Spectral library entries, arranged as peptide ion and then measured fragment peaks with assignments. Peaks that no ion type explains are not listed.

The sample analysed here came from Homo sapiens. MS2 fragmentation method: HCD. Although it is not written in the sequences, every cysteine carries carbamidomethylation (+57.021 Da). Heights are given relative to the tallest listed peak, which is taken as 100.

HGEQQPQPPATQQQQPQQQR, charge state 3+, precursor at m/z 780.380
175.1192 3 y1
226.1201 13 int. QP
257.1248 4 int. QQ
266.1514 4 int. PPA
303.1803 6 y2
328.6797 6 y5^2
354.1794 3 int. QQP
385.1877 3 int. QQQ
431.2383 6 y3
451.7118 5 b8^2
452.1950 5 b4
580.2512 45 b5
623.3154 6 int. PPATQQ
656.3505 81 y5
714.3459 4 b13^2
758.8821 5 y13-H2O^2
759.3837 28 y13-NH3^2
767.8934 70 y13^2
784.4111 15 y6
805.3618 100 b7
842.3894 4 b15^2
912.4678 18 y7
1040.5332 17 y8
1070.5114 10 b10
1153.5457 4 b11-H2O
1299.6001 5 b12
1437.7356 6 y12
Probability: 99%

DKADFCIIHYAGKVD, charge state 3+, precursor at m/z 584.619
110.0716 100 immonium H
120.0809 69 immonium F
133.0432 27 immonium C(cam)
136.0758 40 immonium Y
226.1187 97 b2-H2O
227.1021 11 b2-NH3
233.1131 39 y2
244.1286 51 b2
315.1660 25 b3
395.1990 54 y7^2
430.1925 11 b4
489.2676 25 y5
546.2762 48 y14^3
578.6136 22 p-H2O^3
578.9467 35 p-NH3^3
652.3243 31 y6
661.8297 30 y11^2
719.3399 32 y12^2
754.8644 71 y13^2
760.3694 10 b13^2
789.3923 43 y7
850.3711 23 b7
902.4711 13 y8
963.4521 25 b8
Probability: 99%